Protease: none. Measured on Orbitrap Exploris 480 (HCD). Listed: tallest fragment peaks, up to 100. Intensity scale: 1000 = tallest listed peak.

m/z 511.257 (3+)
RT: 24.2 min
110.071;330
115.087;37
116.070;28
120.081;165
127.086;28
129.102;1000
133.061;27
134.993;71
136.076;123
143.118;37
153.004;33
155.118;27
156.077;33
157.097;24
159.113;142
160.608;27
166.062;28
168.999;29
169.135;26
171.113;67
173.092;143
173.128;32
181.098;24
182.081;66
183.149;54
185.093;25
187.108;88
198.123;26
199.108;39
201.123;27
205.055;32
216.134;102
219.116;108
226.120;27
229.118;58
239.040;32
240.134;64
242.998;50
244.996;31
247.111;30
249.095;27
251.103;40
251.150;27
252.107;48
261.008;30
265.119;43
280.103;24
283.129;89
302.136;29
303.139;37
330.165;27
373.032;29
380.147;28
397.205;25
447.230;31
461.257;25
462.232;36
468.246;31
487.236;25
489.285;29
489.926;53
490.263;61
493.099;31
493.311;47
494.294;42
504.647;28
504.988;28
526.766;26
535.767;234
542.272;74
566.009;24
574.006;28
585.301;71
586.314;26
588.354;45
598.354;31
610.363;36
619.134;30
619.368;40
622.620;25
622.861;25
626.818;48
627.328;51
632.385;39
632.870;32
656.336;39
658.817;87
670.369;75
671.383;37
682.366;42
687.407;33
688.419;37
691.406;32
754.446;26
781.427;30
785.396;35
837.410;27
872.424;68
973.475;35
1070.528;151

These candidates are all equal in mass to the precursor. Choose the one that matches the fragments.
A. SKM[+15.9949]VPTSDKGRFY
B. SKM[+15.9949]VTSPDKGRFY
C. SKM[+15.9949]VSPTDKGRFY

Select A (SKM[+15.9949]VPTSDKGRFY). Per candidate, the matched b and y ions number 12 for A, 10 for B and 10 for C.

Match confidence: 0.99
Labelled peaks:
F immonium 120.081
Y immonium 136.076
y1 182.081
b2-H2O 198.123
b2-NH3 199.108
b2 216.134
y8 2+ 487.236
p-CH4SO 3+ 489.926
p-CH4SO 3+ isotope 490.263
y9-H2O 2+ 526.766
y9 2+ 535.767
y4 542.272
y10 2+ 585.301
y11-CH4SO 2+ 626.818
y11 2+ 658.817
y5 670.369
y6 785.396
y7 872.424
y8 973.475
y9 1070.528